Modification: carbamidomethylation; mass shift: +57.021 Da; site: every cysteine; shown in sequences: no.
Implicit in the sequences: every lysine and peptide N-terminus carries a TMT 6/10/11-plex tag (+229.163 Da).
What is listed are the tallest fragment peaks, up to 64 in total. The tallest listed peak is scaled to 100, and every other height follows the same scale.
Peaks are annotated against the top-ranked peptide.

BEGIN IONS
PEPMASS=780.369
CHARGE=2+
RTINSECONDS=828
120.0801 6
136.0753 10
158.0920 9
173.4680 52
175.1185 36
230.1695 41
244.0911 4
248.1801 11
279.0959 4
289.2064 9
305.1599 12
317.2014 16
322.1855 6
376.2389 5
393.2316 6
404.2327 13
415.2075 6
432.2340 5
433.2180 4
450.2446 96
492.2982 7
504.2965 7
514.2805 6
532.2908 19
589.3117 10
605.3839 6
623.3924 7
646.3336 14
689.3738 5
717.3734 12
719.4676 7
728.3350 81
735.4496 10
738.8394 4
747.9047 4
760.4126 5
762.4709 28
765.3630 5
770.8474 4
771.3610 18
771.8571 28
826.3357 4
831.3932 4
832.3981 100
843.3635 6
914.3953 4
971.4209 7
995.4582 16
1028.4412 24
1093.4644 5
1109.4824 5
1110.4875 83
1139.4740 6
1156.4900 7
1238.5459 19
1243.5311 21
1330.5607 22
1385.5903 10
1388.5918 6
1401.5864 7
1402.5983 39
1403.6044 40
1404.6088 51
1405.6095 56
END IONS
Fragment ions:
175.1185,y1 +R
322.1855,y2 +F
450.2446,y3 +Q
728.3350,y5 +YD
843.3635,y6 +D
914.3953,y7 +A
971.4209,y8 +G
1028.4412,y9 +G
1156.4900,y10 +Q
1243.5311,y11 +S
317.2014,b1 +S
404.2327,b2 +S
532.2908,b3 +Q
589.3117,b4 +G
646.3336,b5 +G
717.3734,b6 +A
832.3981,b7 +D
995.4582,b8 +Y
1110.4875,b9 +D
1238.5459,b10 +Q
158.0920,y1-NH3
305.1599,y2-NH3
432.2340,y3-H2O
433.2180,y3-NH3
826.3357,y6-NH3
1139.4740,y10-NH3
514.2805,b3-H2O
1093.4644,b9-NH3
289.2064,a1
376.2389,a2
504.2965,a3
689.3738,a6
771.3610,prec-H2O²⁺
771.8571,prec-NH3²⁺
244.0911,int DQ
279.0959,int DY
120.0801,imm(F)
136.0753,imm(Y)
230.1695,intact tag
Sequences that fit:
  SSQGGADYDQFR (confidence 99%)
Modified residues: only the fixed ones
Elemental formula: C63[13C]4H99N18[15N]O24
Theoretical neutral mass: 1558.7215 Da
Matched intensity: 66%
Bonds covered: 11 of 11
Protein match: Nucleoporin NUP120 (NUP120, G0S0E7)
Order taken from the database: none

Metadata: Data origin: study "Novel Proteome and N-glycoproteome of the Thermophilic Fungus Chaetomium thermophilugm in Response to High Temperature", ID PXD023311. Organism of origin: Thermochaetoides thermophila. The sample: strain: CGMCC 3.17990; material: mycelium; medium: CCM medium; time: 3 days growth; temperature: 30, 50 and 55 °C mixed in one TMT set; fraction: 5. Protease for the digest: trypsin. Run on Q Exactive Plus, fragmented with HCD.